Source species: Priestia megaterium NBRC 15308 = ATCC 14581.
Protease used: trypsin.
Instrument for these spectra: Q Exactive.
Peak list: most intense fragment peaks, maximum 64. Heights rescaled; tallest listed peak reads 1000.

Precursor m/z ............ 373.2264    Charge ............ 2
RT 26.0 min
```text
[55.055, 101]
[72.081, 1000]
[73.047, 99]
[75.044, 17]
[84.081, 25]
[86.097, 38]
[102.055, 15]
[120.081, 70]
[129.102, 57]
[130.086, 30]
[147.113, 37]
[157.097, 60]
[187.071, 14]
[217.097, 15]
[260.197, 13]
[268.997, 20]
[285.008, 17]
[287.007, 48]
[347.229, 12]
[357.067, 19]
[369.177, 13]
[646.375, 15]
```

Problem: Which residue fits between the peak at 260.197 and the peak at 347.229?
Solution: Spacing 87.032 -> serine (S), residue mass 87.032.

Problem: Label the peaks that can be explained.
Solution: 147.113 -> y1 +K | 260.197 -> y2 +I | 347.229 -> y3 +S | 646.375 -> y6 +GEL | 157.097 -> b2 +VG | 130.086 -> y1-NH3 | 129.102 -> a2 | 187.071 -> int(GE) | 72.081 -> immonium V | 84.081 -> immonium K-NH3 | 86.097 -> immonium L/I | 102.055 -> immonium E

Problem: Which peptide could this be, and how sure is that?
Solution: VGELSIK (prob. 0.99)